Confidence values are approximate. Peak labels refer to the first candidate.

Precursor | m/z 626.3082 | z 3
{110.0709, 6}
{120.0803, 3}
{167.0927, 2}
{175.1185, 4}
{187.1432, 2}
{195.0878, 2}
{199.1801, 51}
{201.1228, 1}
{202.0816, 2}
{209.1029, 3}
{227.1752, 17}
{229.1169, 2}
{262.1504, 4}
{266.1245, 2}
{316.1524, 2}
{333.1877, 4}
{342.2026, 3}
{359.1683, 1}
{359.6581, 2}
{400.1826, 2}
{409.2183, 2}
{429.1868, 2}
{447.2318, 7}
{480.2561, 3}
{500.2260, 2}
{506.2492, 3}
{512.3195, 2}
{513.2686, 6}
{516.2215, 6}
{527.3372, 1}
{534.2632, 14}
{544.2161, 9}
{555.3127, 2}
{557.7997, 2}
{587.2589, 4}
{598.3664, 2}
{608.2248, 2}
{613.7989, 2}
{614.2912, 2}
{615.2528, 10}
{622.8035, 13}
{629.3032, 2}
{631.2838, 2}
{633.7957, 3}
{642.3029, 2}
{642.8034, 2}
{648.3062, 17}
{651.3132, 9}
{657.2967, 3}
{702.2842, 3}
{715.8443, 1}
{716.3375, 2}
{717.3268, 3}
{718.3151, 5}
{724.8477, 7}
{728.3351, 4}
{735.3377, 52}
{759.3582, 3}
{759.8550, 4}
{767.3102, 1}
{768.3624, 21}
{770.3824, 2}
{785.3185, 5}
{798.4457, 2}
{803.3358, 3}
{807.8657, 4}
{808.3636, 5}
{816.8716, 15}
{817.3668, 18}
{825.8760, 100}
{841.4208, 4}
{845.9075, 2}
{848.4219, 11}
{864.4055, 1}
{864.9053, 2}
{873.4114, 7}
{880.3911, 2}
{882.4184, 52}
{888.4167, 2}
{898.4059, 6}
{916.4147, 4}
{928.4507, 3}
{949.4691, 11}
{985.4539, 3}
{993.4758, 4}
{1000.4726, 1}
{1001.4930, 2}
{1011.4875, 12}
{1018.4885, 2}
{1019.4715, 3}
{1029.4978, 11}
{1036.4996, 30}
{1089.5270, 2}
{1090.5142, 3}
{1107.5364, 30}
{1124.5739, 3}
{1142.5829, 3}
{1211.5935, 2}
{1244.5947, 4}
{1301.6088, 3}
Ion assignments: 110.0709: Imm-H, 120.0803: Imm-F, 167.0927: int. GH-CO, 175.1185: y1, 195.0878: int. GH, 199.1801: a2, 201.1228: int. IS, 202.0816: int. SN, 209.1029: int. HA, 227.1752: b2, 229.1169: int. LD, 262.1504: y2, 266.1245: int. GHA, 316.1524: int. LDS, 333.1877: y3, 342.2026: b3, 359.1683: y7-H2O(2+), 359.6581: y7-NH3(2+), 429.1868: int. SFGH, 447.2318: y4, 506.2492: b10-H2O(2+), 534.2632: y5, 613.7989: y12-H2O(2+), 614.2912: y12-NH3(2+), 622.8035: y12(2+), 631.2838: y6-NH3, 642.3029: y13-H2O(2+), 642.8034: y13-NH3(2+), 648.3062: y6, 651.3132: y13(2+), 715.8443: b14(2+), 716.3375: y14-NH3(2+), 717.3268: y7-H2O, 718.3151: y7-NH3, 724.8477: y14(2+), 735.3377: y7, 759.3582: y15-H2O(2+), 759.8550: y15-NH3(2+), 768.3624: y15(2+), 770.3824: b7, 816.8716: y16-H2O(2+), 817.3668: y16-NH3(2+), 825.8760: y16(2+), 841.4208: b8, 848.4219: y8, 873.4114: y17-H2O(2+), 882.4184: y17(2+), 928.4507: b9, 949.4691: y9, 1011.4875: b10-H2O, 1018.4885: y10-H2O, 1019.4715: y10-NH3, 1029.4978: b10, 1036.4996: y10, 1089.5270: y11-H2O, 1090.5142: y11-NH3, 1107.5364: y11, 1124.5739: b11-H2O, 1142.5829: b11, 1211.5935: b12-H2O, 1244.5947: y12, 1301.6088: y13
Proposed peptide: ILDSFGHASTISNSNASR
Posterior probability: 0.99
Also possible: nothing close
Modifications: none; Formula: C78H125N25O29; Mass error: -2.5 ppm; Share of listed intensity explained: 84%; Cleavages seen: 17 of 17; Measured neutral mass: 1875.903 Da; Cleavage: one end was not made by the enzyme

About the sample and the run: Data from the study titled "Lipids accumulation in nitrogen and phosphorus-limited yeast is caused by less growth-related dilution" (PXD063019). Organisms in this study: Yarrowia lipolytica and Rhodotorula toruloides. The proteins had been digested by trypsin. Peptide fragmentation: HCD.